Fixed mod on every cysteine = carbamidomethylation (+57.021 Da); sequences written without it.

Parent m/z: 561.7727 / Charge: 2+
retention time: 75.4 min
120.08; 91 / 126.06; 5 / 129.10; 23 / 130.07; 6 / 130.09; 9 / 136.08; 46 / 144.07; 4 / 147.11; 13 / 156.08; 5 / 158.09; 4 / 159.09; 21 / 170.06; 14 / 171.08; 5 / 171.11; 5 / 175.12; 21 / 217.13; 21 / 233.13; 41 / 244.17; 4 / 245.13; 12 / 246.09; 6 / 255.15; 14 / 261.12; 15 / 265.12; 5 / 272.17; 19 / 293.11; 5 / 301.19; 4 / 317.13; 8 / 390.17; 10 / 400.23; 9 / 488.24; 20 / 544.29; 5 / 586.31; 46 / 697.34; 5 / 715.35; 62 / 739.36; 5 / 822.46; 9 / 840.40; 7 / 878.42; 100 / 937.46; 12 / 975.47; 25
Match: FPYEWQPR [99%]
Modified residues: none
Chemical formula: C55H71N13O13
Mass error: +1.3 ppm
Intensity explained: 80%
Interpreted peaks: y_1+ at 175.12, y_2+ at 272.17, y_3+ at 400.23, y_4+ at 586.31, y_5+ at 715.35, y_6+ at 878.42, y_7+ at 975.47, y_7++ at 488.24, b_2+ at 245.13, y_1-NH3+ at 158.09, y_2-NH3+ at 255.15, y_5-H2O+ at 697.34, a_2+ at 217.13, int(PY-CO) at 233.13, int(PY) at 261.12, int(YE-CO) at 265.12, int(YE) at 293.11, int(PYE) at 390.17, Imm-F at 120.08, Imm-Y at 136.08, Imm-W at 159.09

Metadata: Sample species: Bombyx mori. Conditions of this sample: material: whole animal; time: pupa, day 3 post-pupation; stage: pupa. Protease used: trypsin. The mass spectrometer used was Orbitrap Exploris 480, with HCD as the fragmentation method.